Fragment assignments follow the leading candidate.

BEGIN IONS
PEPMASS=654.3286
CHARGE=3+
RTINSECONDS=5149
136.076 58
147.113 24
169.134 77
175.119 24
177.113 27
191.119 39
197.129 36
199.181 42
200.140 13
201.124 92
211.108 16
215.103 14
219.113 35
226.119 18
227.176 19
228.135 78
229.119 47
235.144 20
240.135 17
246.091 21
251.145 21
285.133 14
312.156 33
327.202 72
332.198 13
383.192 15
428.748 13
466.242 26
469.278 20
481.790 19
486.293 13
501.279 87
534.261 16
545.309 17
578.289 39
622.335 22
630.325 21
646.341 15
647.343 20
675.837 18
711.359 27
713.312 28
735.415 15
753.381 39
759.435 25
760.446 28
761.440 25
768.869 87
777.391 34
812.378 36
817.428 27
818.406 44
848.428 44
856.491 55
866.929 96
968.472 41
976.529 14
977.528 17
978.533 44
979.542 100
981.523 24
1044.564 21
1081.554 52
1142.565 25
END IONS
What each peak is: 175.119 (y_1) | 501.279 (y_5) | 251.145 (y_5(2+)) | 630.325 (y_6) | 777.391 (y_7) | 848.428 (y_8) | 976.529 (y_9) | 675.837 (y_13(2+)) | 711.359 (y_14(2+)) | 768.869 (y_15(2+)) | 818.406 (y_16(2+)) | 866.929 (y_17(2+)) | 578.289 (y_17(3+)) | 229.119 (b_2) | 211.108 (b_2-H2O) | 201.124 (a_2) | 312.156 (int(PVD)) | 383.192 (int(PVDA))
Leading candidate: VEPVDASGTEKAFEPATGR (high)
PTMs: none
Calculated mass: 1959.9538 Da
Precursor mass error: +5.2 ppm
Backbone bonds with an ion: 11 of 18
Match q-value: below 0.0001
From protein: 4-trimethylaminobutyraldehyde dehydrogenase (Aldh9a1, Q9JLJ2)
Observed mass: 1959.964 Da

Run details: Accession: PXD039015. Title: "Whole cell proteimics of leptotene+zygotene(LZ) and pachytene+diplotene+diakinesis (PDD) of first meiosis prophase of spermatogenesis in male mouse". The analysed material came from Mus musculus. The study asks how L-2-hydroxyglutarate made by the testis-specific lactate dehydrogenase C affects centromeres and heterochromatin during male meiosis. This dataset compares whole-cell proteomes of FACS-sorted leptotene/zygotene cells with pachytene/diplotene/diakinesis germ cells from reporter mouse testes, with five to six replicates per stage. Proteolytic enzyme: trypsin. Acquired on Q Exactive Plus with HCD.